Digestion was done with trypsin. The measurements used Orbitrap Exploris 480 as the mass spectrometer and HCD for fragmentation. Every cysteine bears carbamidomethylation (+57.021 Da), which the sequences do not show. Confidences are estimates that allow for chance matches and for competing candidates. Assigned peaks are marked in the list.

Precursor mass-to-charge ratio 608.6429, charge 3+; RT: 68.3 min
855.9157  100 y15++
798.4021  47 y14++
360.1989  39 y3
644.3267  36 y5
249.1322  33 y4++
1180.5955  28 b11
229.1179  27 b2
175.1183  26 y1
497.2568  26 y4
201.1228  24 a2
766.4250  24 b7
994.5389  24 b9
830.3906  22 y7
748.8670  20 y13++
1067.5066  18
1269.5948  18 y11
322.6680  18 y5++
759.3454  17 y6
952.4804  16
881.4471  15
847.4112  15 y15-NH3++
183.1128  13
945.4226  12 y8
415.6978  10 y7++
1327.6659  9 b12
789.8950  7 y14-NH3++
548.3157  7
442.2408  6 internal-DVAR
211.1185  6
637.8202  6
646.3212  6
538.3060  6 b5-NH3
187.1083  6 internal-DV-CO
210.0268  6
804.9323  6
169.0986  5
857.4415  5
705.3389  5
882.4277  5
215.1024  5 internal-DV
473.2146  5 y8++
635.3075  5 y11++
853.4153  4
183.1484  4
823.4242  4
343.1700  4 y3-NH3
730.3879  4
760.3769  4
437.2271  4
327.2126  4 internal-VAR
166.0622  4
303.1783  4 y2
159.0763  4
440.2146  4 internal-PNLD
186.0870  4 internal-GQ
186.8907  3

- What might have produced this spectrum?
  IDVARPNLDADFHGQR
Assignment confidence: 0.99